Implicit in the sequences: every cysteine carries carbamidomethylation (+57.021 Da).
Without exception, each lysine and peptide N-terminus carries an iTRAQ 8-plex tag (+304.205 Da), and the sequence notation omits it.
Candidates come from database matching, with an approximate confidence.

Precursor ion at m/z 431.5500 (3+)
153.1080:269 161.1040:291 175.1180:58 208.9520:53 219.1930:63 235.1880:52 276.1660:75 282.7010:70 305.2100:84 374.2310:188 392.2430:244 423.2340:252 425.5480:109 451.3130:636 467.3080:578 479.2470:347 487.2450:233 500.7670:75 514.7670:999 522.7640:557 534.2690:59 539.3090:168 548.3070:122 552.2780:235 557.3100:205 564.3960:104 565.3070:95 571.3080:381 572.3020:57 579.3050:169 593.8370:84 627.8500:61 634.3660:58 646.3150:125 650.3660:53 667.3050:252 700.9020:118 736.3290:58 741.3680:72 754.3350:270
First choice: SFSDEFTR (confidence 0.99)
Error: -5.4 ppm
Matched intensity: 24%
Organism: Phaeodactylum tricornutum
Ion assignments:
175.1180,y1
276.1660,y2
423.2340,y3
552.2780,y4
667.3050,y5
754.3350,y6
392.2430,b1
539.3090,b2
741.3680,b4
534.2690,y4-H2O
736.3290,y6-H2O
425.5480,precursor-H2O+++
305.2100,intact tag

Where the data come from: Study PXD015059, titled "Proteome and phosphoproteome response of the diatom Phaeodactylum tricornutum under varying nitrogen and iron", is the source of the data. In terms of species, the sample is from Phaeodactylum tricornutum. Experimental condition: material: cells. enzyme=trypsin. The measurements were made on LTQ Orbitrap Velos.